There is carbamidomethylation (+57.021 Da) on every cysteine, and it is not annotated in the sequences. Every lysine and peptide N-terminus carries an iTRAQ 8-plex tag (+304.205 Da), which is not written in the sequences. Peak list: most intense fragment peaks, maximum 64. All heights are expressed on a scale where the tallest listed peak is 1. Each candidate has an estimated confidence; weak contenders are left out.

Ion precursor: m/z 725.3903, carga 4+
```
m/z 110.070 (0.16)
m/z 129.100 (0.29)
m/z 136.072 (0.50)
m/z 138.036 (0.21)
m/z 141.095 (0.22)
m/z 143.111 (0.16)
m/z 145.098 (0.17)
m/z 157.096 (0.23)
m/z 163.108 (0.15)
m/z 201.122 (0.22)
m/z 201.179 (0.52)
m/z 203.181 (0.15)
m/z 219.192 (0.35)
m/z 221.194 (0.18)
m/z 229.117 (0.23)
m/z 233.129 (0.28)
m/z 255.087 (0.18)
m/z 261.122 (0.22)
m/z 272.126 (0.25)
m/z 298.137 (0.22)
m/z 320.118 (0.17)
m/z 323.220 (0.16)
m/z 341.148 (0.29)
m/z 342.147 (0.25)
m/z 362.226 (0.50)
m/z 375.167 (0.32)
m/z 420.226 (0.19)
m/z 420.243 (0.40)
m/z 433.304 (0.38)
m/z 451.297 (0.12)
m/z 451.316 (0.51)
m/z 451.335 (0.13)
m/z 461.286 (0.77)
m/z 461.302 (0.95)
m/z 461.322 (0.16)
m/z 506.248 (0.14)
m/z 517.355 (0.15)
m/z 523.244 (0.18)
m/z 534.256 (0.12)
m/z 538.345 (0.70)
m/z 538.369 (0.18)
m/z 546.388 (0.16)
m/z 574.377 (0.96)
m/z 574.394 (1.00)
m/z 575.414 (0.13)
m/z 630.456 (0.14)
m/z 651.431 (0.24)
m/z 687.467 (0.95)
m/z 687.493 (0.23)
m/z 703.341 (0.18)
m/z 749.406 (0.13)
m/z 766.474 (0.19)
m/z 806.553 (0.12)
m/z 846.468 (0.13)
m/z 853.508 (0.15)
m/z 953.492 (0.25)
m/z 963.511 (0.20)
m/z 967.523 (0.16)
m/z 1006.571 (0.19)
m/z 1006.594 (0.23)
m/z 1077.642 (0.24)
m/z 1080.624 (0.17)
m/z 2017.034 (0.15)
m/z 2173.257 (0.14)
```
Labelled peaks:
- 451.316: y1
- 538.345: y2
- 651.431: y3
- 766.474: y4
- 853.508: y5
- 967.523: y6
- 1080.624: y7
- 461.302: b2
- 574.394: b3
- 687.467: b4
- 1006.594: b7
- 1077.642: b8
- 433.304: a2
- 546.388: a3
- 341.148: internal GDAP
- 375.167: internal PYN
Best match: GVIIFGDAPYNFGYLNSDLSK
Estimated confidence: 0.99
Also possible: -
PTMs: only the fixed ones
Molecular formula: C121[13C]14H204N30[15N]2O38
Theoretical neutral mass: 2897.5425 Da
Bonds covered: 12 of 20
From protein: Basic 7S globulin (Ahy_B09g097769, A0A444XQ96)
Organism: Arachis hypogaea
Observed mass: 2897.532 Da

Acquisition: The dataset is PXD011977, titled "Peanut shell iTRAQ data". The sample was taken from Arachis hypogaea. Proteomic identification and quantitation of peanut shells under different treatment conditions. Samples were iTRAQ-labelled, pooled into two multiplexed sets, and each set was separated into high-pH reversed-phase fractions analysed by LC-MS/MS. Digest: trypsin. Instrument of acquisition: TripleTOF 5600.